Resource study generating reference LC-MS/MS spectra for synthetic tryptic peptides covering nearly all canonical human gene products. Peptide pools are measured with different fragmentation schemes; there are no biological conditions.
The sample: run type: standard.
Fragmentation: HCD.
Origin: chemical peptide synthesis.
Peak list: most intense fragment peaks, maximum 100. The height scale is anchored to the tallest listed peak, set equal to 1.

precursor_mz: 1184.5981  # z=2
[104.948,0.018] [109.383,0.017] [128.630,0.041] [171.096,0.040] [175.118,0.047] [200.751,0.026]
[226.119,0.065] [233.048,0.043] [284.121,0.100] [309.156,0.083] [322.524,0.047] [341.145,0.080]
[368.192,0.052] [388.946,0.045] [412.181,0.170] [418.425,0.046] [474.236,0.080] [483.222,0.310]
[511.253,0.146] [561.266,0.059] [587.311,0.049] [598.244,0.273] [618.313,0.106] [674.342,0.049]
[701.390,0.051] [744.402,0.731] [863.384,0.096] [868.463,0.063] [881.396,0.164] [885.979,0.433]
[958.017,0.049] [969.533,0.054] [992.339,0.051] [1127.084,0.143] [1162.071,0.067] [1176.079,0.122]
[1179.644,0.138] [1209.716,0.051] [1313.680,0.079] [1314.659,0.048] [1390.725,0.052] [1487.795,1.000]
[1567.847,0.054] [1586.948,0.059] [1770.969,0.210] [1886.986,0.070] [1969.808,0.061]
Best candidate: DPAGAADPSVPPNPLTHLSLQDR
Est. probability: 0.99
Modifications: none; Chemical formula: C102H162N30O35; Calculated mass: 2367.1819 Da; Explained intensity: 76%; Precursor neutral mass: 2367.182 Da; Order not fixed by the main ion series: P2-A3, P8-V10, P12-N13, P14-T16, H17-L18, S19-D22
Matched peaks: {"175.12": "y1", "226.12": "int(PAG)", "284.12": "b3", "309.16": "int(PPN)", "341.15": "b4", "368.19": "int(PAGAA)", "412.18": "b5", "483.22": "b6", "598.24": "b7", "618.31": "y5", "744.40": "y13++", "863.38": "b10-H2O", "868.46": "y7", "881.40": "b10", "885.98": "y16++", "1127.08": "y22++", "1176.08": "precursor-NH3++", "1179.64": "y10", "1390.73": "y12", "1487.80": "y13", "1770.97": "y16"}